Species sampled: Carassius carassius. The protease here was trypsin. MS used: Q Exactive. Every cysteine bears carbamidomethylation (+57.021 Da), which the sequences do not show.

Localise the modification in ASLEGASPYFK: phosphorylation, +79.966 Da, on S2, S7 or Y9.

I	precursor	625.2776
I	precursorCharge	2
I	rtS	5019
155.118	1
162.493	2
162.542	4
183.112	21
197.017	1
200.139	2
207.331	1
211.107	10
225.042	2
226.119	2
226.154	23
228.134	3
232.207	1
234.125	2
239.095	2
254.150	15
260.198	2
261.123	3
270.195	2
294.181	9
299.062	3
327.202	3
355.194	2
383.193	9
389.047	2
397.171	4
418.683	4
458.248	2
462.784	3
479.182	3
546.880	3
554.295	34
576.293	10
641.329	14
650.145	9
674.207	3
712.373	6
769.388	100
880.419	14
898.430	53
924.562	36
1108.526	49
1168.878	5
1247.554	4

Looking at y5 at 641.329, y7 at 769.388 and y8 at 898.430, the match is with S2, not with S7. S2 fits y4 at 554.295, y7 at 769.388 and y8 at 898.430; the alternative, Y9, fails to. Assigned site S2: AS(+79.97)LEGASPYFK.

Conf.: 0.99
Annotation: 254.150 [b3-H3PO4], 261.123 [PY internal], 294.181 [y2], 383.193 [b4-H3PO4], 554.295 [y4], 576.293 [precursor-H3PO4^2], 641.329 [y5], 712.373 [y6], 769.388 [y7], 880.419 [y8-H2O], 898.430 [y8]